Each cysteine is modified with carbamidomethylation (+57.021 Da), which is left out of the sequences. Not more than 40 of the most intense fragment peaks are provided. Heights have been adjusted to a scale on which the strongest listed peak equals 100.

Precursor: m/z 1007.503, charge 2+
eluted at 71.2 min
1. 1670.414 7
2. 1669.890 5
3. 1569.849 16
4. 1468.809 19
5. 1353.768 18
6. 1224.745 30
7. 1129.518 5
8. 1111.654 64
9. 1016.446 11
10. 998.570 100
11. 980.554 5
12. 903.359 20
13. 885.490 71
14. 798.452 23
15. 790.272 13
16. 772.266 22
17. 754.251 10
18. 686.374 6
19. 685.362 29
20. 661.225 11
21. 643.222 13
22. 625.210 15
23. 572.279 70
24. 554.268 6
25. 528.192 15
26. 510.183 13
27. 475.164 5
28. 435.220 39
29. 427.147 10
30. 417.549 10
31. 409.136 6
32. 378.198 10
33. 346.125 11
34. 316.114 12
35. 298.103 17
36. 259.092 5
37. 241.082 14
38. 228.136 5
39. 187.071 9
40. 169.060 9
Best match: EGEETDELILSLIHGSGSK (confidence 99%)
Mods: none | Chemical formula: C85H140N22O34 | Theoretical neutral mass: 2012.9902 Da | Matched intensity: 90% | Backbone bonds with an ion: 14 of 18 | Neutral mass: 2012.991 Da
Interpreted peaks: y4 = 378.198, y5 +G = 435.220, y6 +H = 572.279, y7 +I = 685.362, y8 +L = 798.452, y9 +S = 885.490, y10 +L = 998.570, y11 +I = 1111.654, y12 +L = 1224.745, y13 +E = 1353.768, y14 +D = 1468.809, y15 +T = 1569.849, b2 +EG = 187.071, b3 +E = 316.114, b6 +ETD = 661.225, b7 +E = 790.272, b8 +L = 903.359, b9 +I = 1016.446, b10 +L = 1129.518, y6-H2O = 554.268, y10-H2O = 980.554, b2-H2O = 169.060, b3-H2O = 298.103, b4-H2O = 427.147, b5-H2O = 528.192, b6-H2O = 643.222, b7-H2O = 772.266, internal EE-H2O = 241.082, internal EE = 259.092, internal ETD = 346.125, internal EETD = 475.164

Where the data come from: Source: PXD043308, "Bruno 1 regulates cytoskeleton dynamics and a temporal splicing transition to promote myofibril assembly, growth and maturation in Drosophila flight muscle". Organism of origin: Drosophila melanogaster. The sample: material: flight muscle. Digestion enzyme: trypsin. Spectra were acquired by HCD fragmentation; the instrument was Q Exactive HF.